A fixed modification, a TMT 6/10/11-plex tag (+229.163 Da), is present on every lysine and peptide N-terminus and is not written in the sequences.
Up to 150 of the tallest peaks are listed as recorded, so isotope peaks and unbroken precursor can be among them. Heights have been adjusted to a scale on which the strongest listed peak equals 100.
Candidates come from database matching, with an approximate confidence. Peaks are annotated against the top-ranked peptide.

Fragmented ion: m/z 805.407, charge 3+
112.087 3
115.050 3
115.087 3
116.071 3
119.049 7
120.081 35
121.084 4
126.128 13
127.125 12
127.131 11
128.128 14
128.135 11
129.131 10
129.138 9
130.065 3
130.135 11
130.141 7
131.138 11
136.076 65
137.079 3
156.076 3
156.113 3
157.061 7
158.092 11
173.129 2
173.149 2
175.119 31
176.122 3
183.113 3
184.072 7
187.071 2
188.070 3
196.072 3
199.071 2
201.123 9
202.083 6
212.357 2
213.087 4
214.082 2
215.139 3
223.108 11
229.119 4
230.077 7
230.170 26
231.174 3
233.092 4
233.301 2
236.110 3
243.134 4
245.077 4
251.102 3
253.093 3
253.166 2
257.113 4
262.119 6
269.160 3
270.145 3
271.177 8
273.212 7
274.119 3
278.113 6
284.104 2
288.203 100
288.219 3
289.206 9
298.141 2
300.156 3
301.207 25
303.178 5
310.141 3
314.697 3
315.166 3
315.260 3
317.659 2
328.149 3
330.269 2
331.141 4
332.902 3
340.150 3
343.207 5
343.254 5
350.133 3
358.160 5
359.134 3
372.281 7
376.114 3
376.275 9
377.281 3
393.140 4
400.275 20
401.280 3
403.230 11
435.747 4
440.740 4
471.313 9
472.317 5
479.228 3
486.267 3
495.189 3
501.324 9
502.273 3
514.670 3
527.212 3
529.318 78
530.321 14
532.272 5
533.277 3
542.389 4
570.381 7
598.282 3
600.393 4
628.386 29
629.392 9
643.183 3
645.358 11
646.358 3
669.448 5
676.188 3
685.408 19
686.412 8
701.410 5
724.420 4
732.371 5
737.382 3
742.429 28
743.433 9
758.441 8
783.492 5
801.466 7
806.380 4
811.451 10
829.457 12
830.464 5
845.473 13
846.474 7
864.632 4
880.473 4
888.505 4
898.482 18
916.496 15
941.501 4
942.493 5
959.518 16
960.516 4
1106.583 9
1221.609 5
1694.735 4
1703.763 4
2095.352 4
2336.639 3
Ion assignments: y1 at 175.12; y2 at 288.20; y3 at 403.23; y4 at 532.27; y5 at 645.36; y6 at 758.44; y7 at 845.47; y8 at 959.52; y9 at 1106.58; y10 at 1221.61; b1 at 301.21; b2 at 400.28; b3 at 529.32; b4 at 628.39; b5 at 685.41; b6 at 742.43; b7 at 829.46; b8 at 916.50; y1-NH3 at 158.09; y2-NH3 at 271.18; y8-H2O at 941.50; y8-NH3 at 942.49; b6-H2O at 724.42; b7-H2O at 811.45; b8-H2O at 898.48; a1 at 273.21; a2 at 372.28; a3 at 501.32; a4 at 600.39; a7 at 801.47; int(GG) at 115.05; int(SL-CO) at 173.13; int(SL-H2O) at 183.11; int(NS-H2O) at 184.07; int(SL) at 201.12; int(NS) at 202.08; int(IE-CO) at 215.14; int(SY-CO) at 223.11; int(VE) at 229.12; int(ND) at 230.08; int(SY-H2O) at 233.09; int(IE) at 243.13; int(ED) at 245.08; int(SY) at 251.10; int(FN) at 262.12; int(YN) at 278.11; int(NSL) at 315.17; int(IED-H2O) at 340.15; int(IED) at 358.16; int(YND) at 393.14; immonium R-NH3 at 112.09; immonium F at 120.08; immonium Y at 136.08; cleaved tag at 230.17; reporter ion at 126.13; reporter ion at 127.13; reporter ion at 127.13; reporter ion at 128.13; reporter ion at 128.14; reporter ion at 129.13; reporter ion at 129.14; reporter ion at 130.14; reporter ion at 130.14; reporter ion at 131.14; immonium F isotope at 121.08; immonium Y isotope at 137.08; y1 isotope at 176.12; cleaved tag isotope at 231.17; y2 isotope at 289.21; b2 isotope at 401.28; b3 isotope at 530.32; y4 isotope at 533.28; b4 isotope at 629.39; y5 isotope at 646.36; b5 isotope at 686.41; b6 isotope at 743.43; b7 isotope at 830.46; y7 isotope at 846.47; y8 isotope at 960.52
Candidate peptides:
  AVEVGGSSYNDFNSLIEDLR (0.99)
Modified residues: only the fixed ones
Chemical formula: C102[13C]4H165N26[15N]O37
Calculated monoisotopic mass: 2413.1964 Da
Bond coverage: 18 of 19

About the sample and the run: The material is from Lathyrus oleraceus subsp. oleraceus. Yellow pea seeds were treated with radio frequency processing and the protein isolate was analysed by TMT-labelled global proteomics. Runs are fractions of two TMT plexes; the mixed conditions are labelled within each run. For digestion, trypsin was used. Fragmentation: HCD; instrument: Q Exactive.